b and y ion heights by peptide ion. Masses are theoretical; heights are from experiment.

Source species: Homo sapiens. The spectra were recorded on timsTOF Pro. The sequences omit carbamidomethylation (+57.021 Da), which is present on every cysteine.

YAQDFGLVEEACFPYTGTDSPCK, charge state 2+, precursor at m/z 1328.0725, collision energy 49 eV
307.143,0.12 = y2+
491.228,1.00 = y4+
764.324,0.43 = y7+
795.367,0.56 = b7+
865.372,0.76 = y8+
894.436,0.51 = b8+
1023.478,0.96 = b9+
1028.435,0.79 = y9+
1125.488,0.72 = y10+
1152.521,0.51 = b10+
1223.558,0.88 = b11+
1632.667,0.19 = y14+

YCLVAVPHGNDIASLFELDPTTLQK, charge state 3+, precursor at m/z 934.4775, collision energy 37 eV
324.101,0.67 = b2+
437.185,0.80 = b3+
489.303,0.34 = y4+
536.254,0.25 = b4+
607.291,0.19 = b5+
613.785,0.89 = b11++
670.327,0.34 = b12++
687.404,0.84 = y6+
696.374,1.00 = y12++
705.845,0.91 = b13++
706.359,0.07 = b6+
749.361,0.89 = b14++
802.430,0.56 = y7+
803.412,0.67 = b7+
805.903,0.62 = b15++
879.438,0.52 = b16++
915.515,0.86 = y8+
943.959,0.90 = b17++
1000.501,0.86 = b18++
1044.557,0.53 = y9+
1048.537,0.60 = y19++
1058.014,0.62 = b19++
1098.071,0.74 = y20++
1133.589,0.38 = y21++
1183.124,0.48 = y22++
1191.626,0.44 = y10+
1239.666,0.70 = y23++
1391.742,0.52 = y12+
1410.683,0.35 = b13+

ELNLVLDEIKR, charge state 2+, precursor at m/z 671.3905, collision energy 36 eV
357.177,0.58 = b3+
470.261,0.26 = b4+
545.341,0.45 = y4+
660.367,0.41 = y5+
773.452,0.35 = y6+
872.520,1.00 = y7+
1099.647,0.29 = y9+

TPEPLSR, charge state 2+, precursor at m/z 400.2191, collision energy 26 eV
262.151,0.41 = y2+
328.150,0.31 = b3+
375.235,0.20 = y3+
425.203,0.23 = b4+
472.288,1.00 = y4+
601.330,0.19 = y5+
625.319,0.30 = b6+
698.383,0.44 = y6+

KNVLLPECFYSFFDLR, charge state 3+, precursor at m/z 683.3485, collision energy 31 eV
455.298,0.17 = b4+
550.298,0.57 = y4+
551.292,0.41 = b9++
568.382,0.32 = b5+
627.784,0.60 = y9++
697.367,0.09 = y5+
740.832,0.37 = y11++
784.399,1.00 = y6+
794.477,0.30 = b7+
947.462,0.28 = y7+
954.508,0.33 = b8+
1094.531,0.18 = y8+
1101.576,0.08 = b9+
1383.604,0.20 = y10+

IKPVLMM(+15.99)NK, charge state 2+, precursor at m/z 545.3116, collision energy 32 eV
242.186,0.60 = b2+
261.156,0.34 = y2+
339.239,0.59 = b3+
539.232,0.29 = y4+
652.316,0.61 = y5+
751.384,0.32 = y6+
848.437,1.00 = y7+
943.510,0.25 = b8+
976.532,0.24 = y8+

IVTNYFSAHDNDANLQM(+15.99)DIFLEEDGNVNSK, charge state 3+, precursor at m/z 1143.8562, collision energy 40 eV
618.321,0.28 = y6+
733.348,0.31 = y7+
781.847,0.39 = b14++
813.869,0.56 = y14++
862.390,0.84 = y8+
896.451,0.36 = b8+
934.441,1.00 = y16++
975.936,0.51 = b17++
991.433,0.38 = y9+
1089.992,0.55 = b19++
1104.517,0.66 = y10+
1163.526,0.51 = b20++
1220.068,0.46 = b21++
1251.585,0.46 = y11+
1420.127,0.62 = y25++
1448.644,0.59 = b13+
1479.696,0.25 = y13+
1541.690,0.23 = b27++

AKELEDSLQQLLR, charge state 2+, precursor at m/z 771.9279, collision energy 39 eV
329.182,1.00 = b3+
401.287,0.37 = y3+
442.266,0.48 = b4+
529.346,0.40 = y4+
571.309,0.58 = b5+
657.404,0.32 = y5+
686.336,0.46 = b6+
770.488,0.52 = y6+
773.368,0.48 = b7+
857.520,0.64 = y7+
886.452,0.29 = b8+
972.547,0.44 = y8+
1101.590,0.37 = y9+
1214.674,0.30 = y10+
1343.717,0.30 = y11+

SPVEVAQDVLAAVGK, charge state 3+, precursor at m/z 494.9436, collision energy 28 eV
374.240,0.54 = y4+
413.203,1.00 = b4+
445.277,0.71 = y5+
512.271,0.46 = b5+
558.361,0.99 = y6+
583.309,0.48 = b6+
657.429,0.43 = y7+
711.367,0.41 = b7+
772.456,0.14 = y8+
826.394,0.39 = b8+

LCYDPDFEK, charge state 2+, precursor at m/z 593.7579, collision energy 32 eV
423.224,0.46 = y3+
538.251,0.45 = y4+
635.304,1.00 = y5+
750.330,0.48 = y6+
913.394,0.59 = y7+
1073.424,0.12 = y8+

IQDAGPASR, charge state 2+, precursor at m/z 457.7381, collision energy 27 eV
333.188,0.57 = y3+
357.177,0.49 = b3+
428.214,0.54 = b4+
430.241,0.41 = y4+
487.262,0.43 = y5+
558.299,1.00 = y6+
673.326,0.62 = y7+
801.385,0.34 = y8+